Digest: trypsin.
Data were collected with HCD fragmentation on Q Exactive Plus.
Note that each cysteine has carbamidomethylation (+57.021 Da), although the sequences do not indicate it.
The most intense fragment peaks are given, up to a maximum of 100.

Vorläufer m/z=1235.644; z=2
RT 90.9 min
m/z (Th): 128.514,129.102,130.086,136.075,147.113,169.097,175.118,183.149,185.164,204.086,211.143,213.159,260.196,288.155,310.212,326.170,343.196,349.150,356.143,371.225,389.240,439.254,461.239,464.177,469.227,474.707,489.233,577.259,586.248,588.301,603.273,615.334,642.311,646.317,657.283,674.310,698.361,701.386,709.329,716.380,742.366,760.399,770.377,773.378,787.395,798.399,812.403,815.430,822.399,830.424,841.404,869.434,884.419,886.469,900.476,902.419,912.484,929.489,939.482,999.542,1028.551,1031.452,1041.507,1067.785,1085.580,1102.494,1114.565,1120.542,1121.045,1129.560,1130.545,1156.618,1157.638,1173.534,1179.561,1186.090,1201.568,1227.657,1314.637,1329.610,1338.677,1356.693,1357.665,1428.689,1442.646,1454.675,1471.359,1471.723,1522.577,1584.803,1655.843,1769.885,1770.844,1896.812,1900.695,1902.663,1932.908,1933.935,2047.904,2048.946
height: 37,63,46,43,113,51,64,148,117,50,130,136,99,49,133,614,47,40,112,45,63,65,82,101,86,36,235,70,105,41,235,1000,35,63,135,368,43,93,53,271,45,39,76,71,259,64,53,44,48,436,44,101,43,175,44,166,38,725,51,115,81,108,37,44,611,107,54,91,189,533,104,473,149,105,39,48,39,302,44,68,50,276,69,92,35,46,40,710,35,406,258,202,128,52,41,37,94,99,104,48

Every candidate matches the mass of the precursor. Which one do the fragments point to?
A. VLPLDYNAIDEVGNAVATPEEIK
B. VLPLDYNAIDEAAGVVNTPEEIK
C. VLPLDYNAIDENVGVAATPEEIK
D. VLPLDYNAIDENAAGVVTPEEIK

Result: B, VLPLDYNAIDEAAGVVNTPEEIK. Tally of matched b and y ions: 20 for A, 25 for B, 21 for C and 22 for D.

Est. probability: 99%
Marked peaks:
615.334	y5
929.489	y8
1471.723	y14
326.170	internal PLD
1085.580	y10
1129.560	y21++
1156.618	y11
830.424	y7
1584.803	y15
674.310	internal PLDYNA
1227.657	y12
1356.693	y13
716.380	y6
1655.843	y16
489.233	internal PLDY
603.273	internal PLDYN
1769.885	y17
1121.045	y21-NH3++
886.469	b8
183.149	internal LP-CO
213.159	b2
310.212	b3
211.143	internal LP
185.164	a2
999.542	b9
147.113	y1
356.143	internal PEE
869.434	b8-NH3
464.177	internal DYNA
260.196	y2
701.386	b6
1120.542	y21-H2O++
469.227	internal PEEI
1028.551	y9
439.254	internal LPLD
798.399	b7-NH3
129.102	y1-H2O
389.240	y3
1114.565	b10
812.403	y7-H2O
1338.677	y13-H2O
1186.090	y22++
130.086	y1-NH3
371.225	y3-H2O
815.430	b7
136.075	immonium Y
349.150	internal YNA